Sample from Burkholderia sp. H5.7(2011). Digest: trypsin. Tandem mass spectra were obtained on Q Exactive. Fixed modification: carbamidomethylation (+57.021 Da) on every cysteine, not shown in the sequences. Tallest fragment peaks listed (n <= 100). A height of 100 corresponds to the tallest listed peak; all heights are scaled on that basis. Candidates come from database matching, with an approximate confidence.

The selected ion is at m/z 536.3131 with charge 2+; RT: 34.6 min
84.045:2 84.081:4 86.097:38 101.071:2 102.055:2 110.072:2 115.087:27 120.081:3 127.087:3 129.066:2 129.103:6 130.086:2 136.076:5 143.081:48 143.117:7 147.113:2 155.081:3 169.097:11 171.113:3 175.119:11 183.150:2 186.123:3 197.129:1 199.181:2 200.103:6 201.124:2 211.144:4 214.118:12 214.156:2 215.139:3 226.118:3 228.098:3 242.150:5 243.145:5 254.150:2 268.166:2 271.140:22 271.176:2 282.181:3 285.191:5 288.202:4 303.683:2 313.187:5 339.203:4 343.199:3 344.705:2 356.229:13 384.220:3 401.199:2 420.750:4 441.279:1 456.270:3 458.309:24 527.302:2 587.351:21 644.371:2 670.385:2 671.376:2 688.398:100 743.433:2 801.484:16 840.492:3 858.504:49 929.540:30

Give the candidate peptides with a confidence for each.
- AAAGITEGLIR (99%)

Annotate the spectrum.
- 84.045: immonium E-H2O
- 86.097: immonium L/I
- 101.071: int(AG-CO)
- 102.055: immonium E
- 115.087: a2
- 129.066: int(AG)
- 143.081: b2
- 143.117: int(GI-CO)
- 171.113: int(GI)
- 175.119: y1
- 186.123: a3
- 197.129: int(IT-H2O)
- 200.103: int(AAG)
- 214.118: b3
- 215.139: int(IT)
- 242.150: int(AGI)
- 243.145: a4
- 271.140: b4
- 271.176: y2-NH3
- 288.202: y2
- 313.187: int(AAGI)
- 343.199: int(AGIT)
- 344.705: y6 2+
- 356.229: a5
- 384.220: b5
- 420.750: y8-H2O 2+
- 441.279: y4-NH3
- 456.270: y9-H2O 2+
- 458.309: y4
- 527.302: parent-H2O 2+
- 587.351: y5
- 670.385: y6-H2O
- 671.376: y6-NH3
- 688.398: y6
- 801.484: y7
- 840.492: y8-H2O
- 858.504: y8
- 929.540: y9